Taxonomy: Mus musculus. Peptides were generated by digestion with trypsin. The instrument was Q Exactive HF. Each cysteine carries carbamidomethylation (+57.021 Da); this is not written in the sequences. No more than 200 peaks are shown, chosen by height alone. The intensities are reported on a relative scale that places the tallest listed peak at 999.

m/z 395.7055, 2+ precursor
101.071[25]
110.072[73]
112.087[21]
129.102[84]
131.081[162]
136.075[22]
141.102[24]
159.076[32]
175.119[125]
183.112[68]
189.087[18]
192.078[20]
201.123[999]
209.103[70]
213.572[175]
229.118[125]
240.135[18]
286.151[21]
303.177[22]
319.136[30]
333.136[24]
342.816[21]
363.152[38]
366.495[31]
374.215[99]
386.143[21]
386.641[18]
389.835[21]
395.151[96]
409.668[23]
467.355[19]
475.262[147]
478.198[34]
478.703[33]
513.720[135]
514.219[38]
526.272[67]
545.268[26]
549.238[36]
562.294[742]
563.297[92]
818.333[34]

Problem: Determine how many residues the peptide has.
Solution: The peptide has 7 residues.

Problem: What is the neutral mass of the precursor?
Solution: In daltons, 789.396, from (m/z − 1.00728) × 2.

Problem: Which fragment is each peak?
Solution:
175.12 y1
303.18 y2
374.22 y3
475.26 y4
562.29 y5
229.12 b2
286.15 y2-NH3
545.27 y5-NH3
201.12 a2
189.09 internal-ST
101.07 immonium Q
112.09 immonium R-NH3
563.30 y5 isotope

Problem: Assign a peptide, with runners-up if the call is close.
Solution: DLSTAQR
P(correct): 0.99